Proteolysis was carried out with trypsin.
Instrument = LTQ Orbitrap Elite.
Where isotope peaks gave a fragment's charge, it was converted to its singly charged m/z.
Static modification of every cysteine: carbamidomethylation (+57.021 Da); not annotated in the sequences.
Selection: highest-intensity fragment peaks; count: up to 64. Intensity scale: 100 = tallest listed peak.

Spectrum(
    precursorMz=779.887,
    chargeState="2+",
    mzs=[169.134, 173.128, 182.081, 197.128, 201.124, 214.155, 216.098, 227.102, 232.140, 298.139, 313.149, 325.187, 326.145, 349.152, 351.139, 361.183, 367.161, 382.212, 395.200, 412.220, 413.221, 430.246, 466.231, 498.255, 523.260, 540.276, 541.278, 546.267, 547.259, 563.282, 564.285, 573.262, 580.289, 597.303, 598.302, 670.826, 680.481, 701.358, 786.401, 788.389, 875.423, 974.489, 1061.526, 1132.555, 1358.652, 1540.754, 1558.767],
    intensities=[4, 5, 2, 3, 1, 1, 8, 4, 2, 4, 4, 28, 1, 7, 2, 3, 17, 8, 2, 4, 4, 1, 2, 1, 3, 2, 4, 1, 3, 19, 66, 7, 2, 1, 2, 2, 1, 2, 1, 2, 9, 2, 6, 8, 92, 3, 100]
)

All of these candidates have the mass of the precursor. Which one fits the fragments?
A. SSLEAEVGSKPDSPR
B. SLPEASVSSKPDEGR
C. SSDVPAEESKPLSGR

SLPEASVSSKPDEGR, option B. The matched b and y ions number 1 for A, 12 for B and 1 for C.

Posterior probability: 0.99
Assigned peaks: 173.128 a2+, 201.124 b2+, 232.140 y2+, 298.139 internal PEA, 361.183 y3+, 498.255 b5+, 573.262 y5+, 670.826 y13-H2O++, 701.358 y6+, 788.389 y7+, 875.423 y8+, 974.489 y9+, 1061.526 y10+, 1132.555 y11+, 1358.652 y13+, 1558.767 prec+